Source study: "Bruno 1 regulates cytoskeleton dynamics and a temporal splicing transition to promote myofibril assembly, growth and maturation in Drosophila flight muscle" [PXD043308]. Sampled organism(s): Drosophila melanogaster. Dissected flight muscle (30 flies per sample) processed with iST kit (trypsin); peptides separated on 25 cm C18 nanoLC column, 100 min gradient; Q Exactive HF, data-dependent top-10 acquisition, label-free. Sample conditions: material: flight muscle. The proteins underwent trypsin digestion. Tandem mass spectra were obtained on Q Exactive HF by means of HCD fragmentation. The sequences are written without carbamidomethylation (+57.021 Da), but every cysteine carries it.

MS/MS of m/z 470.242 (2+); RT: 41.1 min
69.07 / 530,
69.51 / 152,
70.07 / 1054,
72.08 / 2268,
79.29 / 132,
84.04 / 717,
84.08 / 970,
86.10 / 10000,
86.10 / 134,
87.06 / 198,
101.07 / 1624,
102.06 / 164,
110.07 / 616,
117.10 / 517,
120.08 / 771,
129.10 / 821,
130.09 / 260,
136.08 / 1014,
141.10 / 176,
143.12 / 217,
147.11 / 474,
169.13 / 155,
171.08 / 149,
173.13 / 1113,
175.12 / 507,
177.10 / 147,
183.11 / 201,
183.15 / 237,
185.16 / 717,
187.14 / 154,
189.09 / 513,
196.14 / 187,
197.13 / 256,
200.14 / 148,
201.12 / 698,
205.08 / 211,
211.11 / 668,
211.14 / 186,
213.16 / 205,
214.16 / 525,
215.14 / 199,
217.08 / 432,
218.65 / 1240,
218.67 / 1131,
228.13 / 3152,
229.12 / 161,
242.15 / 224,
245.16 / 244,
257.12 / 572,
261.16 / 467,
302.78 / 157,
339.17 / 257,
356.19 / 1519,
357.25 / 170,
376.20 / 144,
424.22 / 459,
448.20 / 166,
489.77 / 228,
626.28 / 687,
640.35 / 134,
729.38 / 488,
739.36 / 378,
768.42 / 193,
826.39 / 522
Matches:
1. ISLSDYNK | 99%
PTMs: none | Intensity explained: 42% | Bond coverage: 6 of 7 | From protein: Tubulin polymerization-promoting protein homolog (ringer, Q9VV43) | Residues: 93-100 | Observed mass: 938.469 Da | Residues whose order the peaks leave open: S4-D5
Ions assigned:
| m/z | ion |
|---|---|
| 84.08 | immonium K-NH3 |
| 86.10 | immonium L/I |
| 87.06 | immonium N |
| 129.10 | y1-H2O |
| 130.09 | y1-NH3 |
| 136.08 | immonium Y |
| 147.11 | y1 |
| 173.13 | a2 |
| 183.11 | b2-H2O |
| 201.12 | b2 |
| 261.16 | y2 |
| 424.22 | y3 |
| 626.28 | y5 |
| 739.36 | y6 |
| 826.39 | y7 |